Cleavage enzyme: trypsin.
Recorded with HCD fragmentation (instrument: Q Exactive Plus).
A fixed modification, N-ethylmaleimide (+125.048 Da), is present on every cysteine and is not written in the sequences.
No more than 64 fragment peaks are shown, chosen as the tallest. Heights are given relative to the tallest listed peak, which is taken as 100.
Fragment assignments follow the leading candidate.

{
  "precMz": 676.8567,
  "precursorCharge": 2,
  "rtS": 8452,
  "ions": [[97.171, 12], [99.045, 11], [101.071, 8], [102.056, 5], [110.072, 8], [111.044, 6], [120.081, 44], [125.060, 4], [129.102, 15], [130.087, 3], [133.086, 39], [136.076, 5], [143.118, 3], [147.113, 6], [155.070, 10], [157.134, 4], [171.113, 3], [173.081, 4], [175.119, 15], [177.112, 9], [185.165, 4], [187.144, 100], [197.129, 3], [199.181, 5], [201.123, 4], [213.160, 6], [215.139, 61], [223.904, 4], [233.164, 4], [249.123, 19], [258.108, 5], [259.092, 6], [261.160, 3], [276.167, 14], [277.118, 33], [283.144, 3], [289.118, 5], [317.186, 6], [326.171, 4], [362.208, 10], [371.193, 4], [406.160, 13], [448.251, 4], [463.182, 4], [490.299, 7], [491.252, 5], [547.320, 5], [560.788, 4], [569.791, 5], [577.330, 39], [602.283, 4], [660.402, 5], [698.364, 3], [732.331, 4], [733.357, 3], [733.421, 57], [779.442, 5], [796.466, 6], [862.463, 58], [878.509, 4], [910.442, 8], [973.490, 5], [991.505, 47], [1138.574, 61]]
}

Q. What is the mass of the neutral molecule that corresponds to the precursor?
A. 1351.699 Da; that is (m/z − 1.00728) times 2.

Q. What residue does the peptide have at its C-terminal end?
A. Arginine, symbol R.

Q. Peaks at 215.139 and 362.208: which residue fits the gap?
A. With a residue mass of 147.068, phenylalanine (F) matches the gap of 147.069.

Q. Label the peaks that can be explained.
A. {"y(1) +R": 175.12, "y(2) +T": 276.17, "y(4) +TI": 490.30, "y(5) +S": 577.33, "y(7) +GV": 733.42, "y(8) +E": 862.46, "y(9) +E": 991.51, "y(10) +F": 1138.57, "y(10)^2": 569.79, "b(2) +TL": 215.14, "b(3) +F": 362.21, "b(4) +E": 491.25, "y(9)-H2O": 973.49, "y(10)-H2O^2": 560.79, "b(2)-H2O": 197.13, "b(5)-H2O": 602.28, "a(2)": 187.14, "internal-LF-CO": 233.16, "internal-FE-CO": 249.12, "internal-EE": 259.09, "internal-LF": 261.16, "internal-FE": 277.12, "internal-FEE": 406.16, "internal-FEEG": 463.18, "immonium E": 102.06, "immonium F": 120.08}

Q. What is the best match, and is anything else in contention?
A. TLFEEGVSTITR
ID confidence: secure

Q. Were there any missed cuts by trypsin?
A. It has none.

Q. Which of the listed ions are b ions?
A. b2, b3 and b4.